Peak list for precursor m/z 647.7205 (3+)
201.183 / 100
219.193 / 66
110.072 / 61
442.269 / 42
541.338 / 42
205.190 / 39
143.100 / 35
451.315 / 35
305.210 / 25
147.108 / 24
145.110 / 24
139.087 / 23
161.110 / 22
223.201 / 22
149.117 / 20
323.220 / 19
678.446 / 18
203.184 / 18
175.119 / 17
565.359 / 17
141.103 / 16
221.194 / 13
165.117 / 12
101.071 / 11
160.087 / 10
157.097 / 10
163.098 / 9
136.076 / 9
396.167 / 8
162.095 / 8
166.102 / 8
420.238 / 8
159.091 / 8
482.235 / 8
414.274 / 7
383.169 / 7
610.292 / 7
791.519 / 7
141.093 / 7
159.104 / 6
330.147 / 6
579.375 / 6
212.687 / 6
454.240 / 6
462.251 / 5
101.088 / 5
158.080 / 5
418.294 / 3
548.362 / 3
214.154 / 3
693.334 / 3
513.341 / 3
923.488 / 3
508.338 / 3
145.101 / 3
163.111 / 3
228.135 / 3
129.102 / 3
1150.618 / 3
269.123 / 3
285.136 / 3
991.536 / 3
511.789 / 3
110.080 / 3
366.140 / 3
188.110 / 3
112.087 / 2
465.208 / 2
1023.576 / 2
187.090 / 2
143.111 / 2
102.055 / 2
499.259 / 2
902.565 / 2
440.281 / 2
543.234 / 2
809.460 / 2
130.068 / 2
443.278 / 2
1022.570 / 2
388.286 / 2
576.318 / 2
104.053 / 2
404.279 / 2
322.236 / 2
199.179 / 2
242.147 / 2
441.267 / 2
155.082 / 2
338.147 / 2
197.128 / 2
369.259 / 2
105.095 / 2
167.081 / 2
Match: [iTRAQ8plex]-HVPGGGNVQILNK[iTRAQ8plex]
Estimated confidence: confident
Elemental formula: C72[13C]14H145N25[15N]2O23 | Calculated mass: 1940.1417 Da | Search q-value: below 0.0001 | Residues whose order the peaks leave open: P3-G6
Fragment annotation: 451.315 = y1 | 565.359 = y2 | 678.446 = y3 | 791.519 = y4 | 442.269 = b1 | 541.338 = b2 | 809.460 = b6 | 923.488 = b7 | 462.251 = b7++ | 1022.570 = b8 | 511.789 = b8++ | 1150.618 = b9 | 902.565 = y5-NH3 | 414.274 = a1 | 513.341 = a2 | 269.123 = int PGGG | 482.235 = int PGGGNV | 101.071 = immonium Q | 110.072 = immonium H | 305.210 = whole tag | 1023.576 = b8 isotope

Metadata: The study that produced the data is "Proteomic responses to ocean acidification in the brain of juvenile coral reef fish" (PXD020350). The sample analysed here came from Acanthochromis polyacanthus. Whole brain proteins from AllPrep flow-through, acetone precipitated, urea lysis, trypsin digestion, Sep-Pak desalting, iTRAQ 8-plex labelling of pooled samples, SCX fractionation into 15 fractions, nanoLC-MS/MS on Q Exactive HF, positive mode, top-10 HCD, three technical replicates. Experimental condition: material: whole brain; time: juvenile, 5 weeks old; extract: protein, tryptic peptides, SCX fractionated; mixed channels: control and elevated CO2 (short-term, long-term, inter-generational) for sensitive and tolerant parental phenotypes. The digestion used trypsin. Acquisition was done on Q Exactive HF.